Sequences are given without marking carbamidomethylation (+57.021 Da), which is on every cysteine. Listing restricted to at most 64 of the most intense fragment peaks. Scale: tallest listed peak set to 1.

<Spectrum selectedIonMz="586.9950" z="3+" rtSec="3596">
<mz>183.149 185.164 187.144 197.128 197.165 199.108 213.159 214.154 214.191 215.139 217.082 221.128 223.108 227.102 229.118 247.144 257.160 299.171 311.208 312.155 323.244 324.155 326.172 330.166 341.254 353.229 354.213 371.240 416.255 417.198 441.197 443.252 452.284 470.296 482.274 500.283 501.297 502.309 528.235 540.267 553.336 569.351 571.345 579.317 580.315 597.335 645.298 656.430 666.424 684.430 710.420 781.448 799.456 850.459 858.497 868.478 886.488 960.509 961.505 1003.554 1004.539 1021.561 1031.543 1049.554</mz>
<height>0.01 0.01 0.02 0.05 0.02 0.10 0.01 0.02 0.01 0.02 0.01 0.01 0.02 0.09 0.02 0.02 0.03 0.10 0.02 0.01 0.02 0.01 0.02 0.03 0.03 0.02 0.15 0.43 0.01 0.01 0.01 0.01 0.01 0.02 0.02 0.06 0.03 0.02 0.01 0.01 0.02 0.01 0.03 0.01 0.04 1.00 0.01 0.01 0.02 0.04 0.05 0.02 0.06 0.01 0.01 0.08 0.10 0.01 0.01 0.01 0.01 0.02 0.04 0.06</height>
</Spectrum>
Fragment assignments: no ion series assigned
Ranking: no reliable match

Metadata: Proteins were digested with trypsin. Fragment spectra were generated by HCD and measured on Q Exactive.